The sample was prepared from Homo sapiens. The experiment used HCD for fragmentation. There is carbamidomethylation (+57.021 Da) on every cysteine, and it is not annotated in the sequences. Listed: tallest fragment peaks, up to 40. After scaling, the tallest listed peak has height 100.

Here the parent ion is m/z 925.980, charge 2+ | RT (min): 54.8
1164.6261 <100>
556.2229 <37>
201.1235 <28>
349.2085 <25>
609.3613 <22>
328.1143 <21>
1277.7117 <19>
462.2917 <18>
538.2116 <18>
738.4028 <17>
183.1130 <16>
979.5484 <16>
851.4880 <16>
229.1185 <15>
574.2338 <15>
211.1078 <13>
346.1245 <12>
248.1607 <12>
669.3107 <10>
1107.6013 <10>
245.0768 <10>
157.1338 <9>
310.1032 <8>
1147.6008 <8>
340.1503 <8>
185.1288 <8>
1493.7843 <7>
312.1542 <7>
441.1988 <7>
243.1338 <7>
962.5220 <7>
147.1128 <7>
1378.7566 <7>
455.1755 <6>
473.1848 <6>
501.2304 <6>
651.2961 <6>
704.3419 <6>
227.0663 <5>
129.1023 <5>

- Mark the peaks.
  147.1128 y1 +K, 248.1607 y2 +T, 349.2085 y3 +T, 462.2917 y4 +L, 609.3613 y5 +F, 738.4028 y6 +E, 851.4880 y7 +L, 979.5484 y8 +Q, 1107.6013 y9 +Q, 1164.6261 y10 +G, 1277.7117 y11 +I, 1378.7566 y12 +T, 1493.7843 y13 +D, 229.1185 b2 +EV, 473.1848 b4 +ED, 574.2338 b5 +T, 129.1023 y1-H2O, 962.5220 y8-NH3, 1147.6008 y10-NH3, 211.1078 b2-H2O, 340.1503 b3-H2O, 455.1755 b4-H2O, 556.2229 b5-H2O, 669.3107 b6-H2O, 201.1235 a2, 227.0663 internal ED-H2O, 243.1338 internal LE, 245.0768 internal ED, 328.1143 internal EDT-H2O, 346.1245 internal EDT

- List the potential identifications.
  EVEDTIGQQLEFLTTK
Estimated probability: 0.90

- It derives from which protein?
  Interferon-induced protein with tetratricopeptide repeats 5 (IFIT5, Q13325), residues 33 to 48.